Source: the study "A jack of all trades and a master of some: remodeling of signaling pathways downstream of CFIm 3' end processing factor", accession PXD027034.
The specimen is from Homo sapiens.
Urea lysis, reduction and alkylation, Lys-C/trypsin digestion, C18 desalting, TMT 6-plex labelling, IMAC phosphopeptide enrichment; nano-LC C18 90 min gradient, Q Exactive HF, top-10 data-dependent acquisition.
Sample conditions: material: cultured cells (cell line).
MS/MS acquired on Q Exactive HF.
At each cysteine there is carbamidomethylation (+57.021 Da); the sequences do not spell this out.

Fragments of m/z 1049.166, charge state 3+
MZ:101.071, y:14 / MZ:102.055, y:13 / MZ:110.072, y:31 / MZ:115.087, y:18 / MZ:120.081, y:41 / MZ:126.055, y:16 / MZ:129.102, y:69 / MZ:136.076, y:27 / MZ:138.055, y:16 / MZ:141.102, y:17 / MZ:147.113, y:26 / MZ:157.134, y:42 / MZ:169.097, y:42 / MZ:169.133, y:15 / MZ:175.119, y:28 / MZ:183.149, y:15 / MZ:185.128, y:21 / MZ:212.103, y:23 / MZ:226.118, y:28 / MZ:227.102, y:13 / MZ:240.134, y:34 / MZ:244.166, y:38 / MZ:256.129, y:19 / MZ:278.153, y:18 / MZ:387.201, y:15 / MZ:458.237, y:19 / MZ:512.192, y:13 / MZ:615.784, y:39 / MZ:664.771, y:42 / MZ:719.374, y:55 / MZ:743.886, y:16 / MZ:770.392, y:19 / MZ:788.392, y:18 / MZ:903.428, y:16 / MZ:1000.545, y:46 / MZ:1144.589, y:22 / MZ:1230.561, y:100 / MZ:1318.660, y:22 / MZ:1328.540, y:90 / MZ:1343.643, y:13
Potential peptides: not identified
Measured neutral mass: 3144.476 Da